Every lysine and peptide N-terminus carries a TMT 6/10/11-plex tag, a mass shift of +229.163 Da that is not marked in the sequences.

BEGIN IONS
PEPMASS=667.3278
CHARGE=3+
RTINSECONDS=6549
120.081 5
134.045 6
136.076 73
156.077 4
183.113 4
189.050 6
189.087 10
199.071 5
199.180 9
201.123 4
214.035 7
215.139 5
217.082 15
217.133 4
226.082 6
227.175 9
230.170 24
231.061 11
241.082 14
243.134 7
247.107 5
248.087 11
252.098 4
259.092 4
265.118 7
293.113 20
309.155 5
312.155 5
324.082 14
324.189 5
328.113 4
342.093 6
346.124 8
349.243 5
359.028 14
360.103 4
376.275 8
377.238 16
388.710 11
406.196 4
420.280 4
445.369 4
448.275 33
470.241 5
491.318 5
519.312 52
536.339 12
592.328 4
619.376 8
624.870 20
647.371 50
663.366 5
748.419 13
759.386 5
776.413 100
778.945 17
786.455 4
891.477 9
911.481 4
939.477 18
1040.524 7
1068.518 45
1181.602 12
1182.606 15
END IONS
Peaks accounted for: 120.08 = imm F; 134.05 = y1; 136.08 = imm Y; 183.11 = int. IS-H2O; 189.09 = int. SE-CO; 199.07 = int. SE-H2O; 199.18 = int. LL-CO; 201.12 = int. IS; 215.14 = int. EL-CO; 217.08 = int. SE; 227.18 = int. LL; 230.17 = tag ion; 231.06 = y2-NH3; 241.08 = int. EE-H2O; 243.13 = int. EL; 248.09 = y2; 259.09 = int. EE; 265.12 = int. EY-CO; 293.11 = int. EY; 328.11 = int. SEE-H2O; 346.12 = int. SEE; 349.24 = a1; 360.10 = y3-NH3; 377.24 = b1; 406.20 = int. YEL; 420.28 = a2; 448.28 = b2; 491.32 = a3; 519.31 = b3; 619.38 = a4; 647.37 = b4; 748.42 = a5; 759.39 = b5-NH3; 776.41 = b5; 911.48 = a6; 939.48 = b6; 1040.52 = a7; 1068.52 = b7; 1181.60 = b8; 1182.61 = b8 13C
Best hit: FAAQEYELLISEEND [very strong]
Modifications: only the fixed ones
Elemental formula: C86[13C]4H135N18[15N]O32
Calculated mass: 1998.9625 Da
Precursor error: -0.5 ppm
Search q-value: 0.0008
Precursor neutral mass: 1998.962 Da
Stretches of unproven order: L9-E13

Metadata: Sample origin: Drosophila melanogaster. Conditions of this sample: run type: fraction series; strain: w1118; material: thorax (skeletal muscle), male; mixed conditions: age 1 week and 8 weeks; fraction: 8. Digestion enzyme: trypsin. Instrument and fragmentation method: Orbitrap Fusion, HCD.